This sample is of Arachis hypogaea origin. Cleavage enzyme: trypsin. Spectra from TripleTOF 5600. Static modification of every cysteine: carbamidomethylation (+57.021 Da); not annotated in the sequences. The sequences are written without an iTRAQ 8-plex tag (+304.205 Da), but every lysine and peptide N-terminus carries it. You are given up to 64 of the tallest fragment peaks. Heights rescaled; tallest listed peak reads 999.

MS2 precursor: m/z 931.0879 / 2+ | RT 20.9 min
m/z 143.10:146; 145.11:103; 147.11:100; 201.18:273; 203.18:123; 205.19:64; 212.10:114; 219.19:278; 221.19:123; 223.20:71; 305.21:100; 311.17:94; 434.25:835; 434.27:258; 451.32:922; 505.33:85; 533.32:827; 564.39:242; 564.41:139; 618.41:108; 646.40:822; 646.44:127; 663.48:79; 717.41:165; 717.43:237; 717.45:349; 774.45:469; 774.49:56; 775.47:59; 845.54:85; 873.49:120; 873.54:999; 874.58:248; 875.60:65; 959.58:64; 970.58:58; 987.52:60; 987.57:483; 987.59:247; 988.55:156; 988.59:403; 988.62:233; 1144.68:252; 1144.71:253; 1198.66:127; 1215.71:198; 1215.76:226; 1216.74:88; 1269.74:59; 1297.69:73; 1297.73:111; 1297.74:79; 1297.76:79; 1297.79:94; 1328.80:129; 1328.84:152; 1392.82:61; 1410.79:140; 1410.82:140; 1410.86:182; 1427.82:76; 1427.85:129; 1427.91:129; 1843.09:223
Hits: {"EVIAGVNPNVIK": 0.99}
Theoretical neutral mass: 1860.1294 Da
Bonds covered: 10 of 11
Order not shown by the fragments: P8-N9
Fragment matches: 212.10 int(NP), 434.25 b1, 451.32 y1, 505.33 a2, 533.32 b2, 564.41 y2, 618.41 a3, 646.40 b3, 646.44 y3-NH3, 663.48 y3, 717.45 b4, 774.45 b5, 845.54 a6, 873.54 b6, 874.58 y5, 959.58 a7, 987.57 b7, 988.62 y6, 1144.71 y8, 1198.66 b9, 1297.74 b10, 1328.84 y10, 1392.82 b11-H2O, 1410.82 b11, 1410.86 y11-NH3, 1427.91 y11